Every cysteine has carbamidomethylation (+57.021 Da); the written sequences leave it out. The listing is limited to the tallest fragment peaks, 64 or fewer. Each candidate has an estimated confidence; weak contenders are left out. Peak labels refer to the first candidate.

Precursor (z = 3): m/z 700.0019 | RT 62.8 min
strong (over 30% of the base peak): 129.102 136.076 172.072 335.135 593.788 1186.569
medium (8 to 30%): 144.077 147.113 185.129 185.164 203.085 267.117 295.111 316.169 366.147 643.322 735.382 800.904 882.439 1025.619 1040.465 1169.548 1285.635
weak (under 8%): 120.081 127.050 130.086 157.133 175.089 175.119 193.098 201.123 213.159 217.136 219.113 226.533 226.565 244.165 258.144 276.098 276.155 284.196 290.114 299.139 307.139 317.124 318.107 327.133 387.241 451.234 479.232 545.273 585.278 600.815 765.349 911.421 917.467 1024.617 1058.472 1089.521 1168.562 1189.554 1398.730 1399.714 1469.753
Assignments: 147.113 (y1), 276.155 (y2), 917.467 (y7), 1089.521 (y9), 1186.569 (y10), 593.788 (y10++), 1285.635 (y11), 643.322 (y11++), 1398.730 (y12), 1469.753 (y13), 735.382 (y13++), 800.904 (y14++), 882.439 (y15++), 172.072 (b2), 335.135 (b3), 129.102 (y1-H2O), 130.086 (y1-NH3), 258.144 (y2-H2O), 1168.562 (y10-H2O), 1169.548 (y10-NH3), 585.278 (y10-NH3++), 317.124 (b3-H2O), 318.107 (b3-NH3), 144.077 (a2), 307.139 (a3), 157.133 (int. AL-CO), 175.089 (int. MA-CO), 185.129 (int. AL), 185.164 (int. LV-CO), 203.085 (int. MA), 213.159 (int. LV), 267.117 (int. YM-CO), 284.196 (int. ALV), 295.111 (int. YM), 299.139 (int. YY-CO), 316.169 (int. MAL), 327.133 (int. YY), 366.147 (int. YMA), 479.232 (int. YMAL), 136.076 (imm Y)
Match: NGYYMALVPGDRELNEEK
Chance of being right: 99%
PTMs: none | Theoretical neutral mass: 2096.9837 Da | Precursor error: +0.1 ppm | Explained intensity: 83% | Cleavages seen: 11 of 17 | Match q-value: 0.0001 | Species: Fervidobacterium pennivorans | Order not shown by the fragments: N1-G2, G10-D11, R12-E16

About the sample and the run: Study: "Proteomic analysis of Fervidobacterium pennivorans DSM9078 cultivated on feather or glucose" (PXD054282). In terms of species, the sample is from Fervidobacterium pennivorans DSM 9078. Experimental condition: strain: DSM 9078; genome: CP003260. Peptides were generated by digestion with trypsin. Mass spectrometer used: Orbitrap Exploris 480.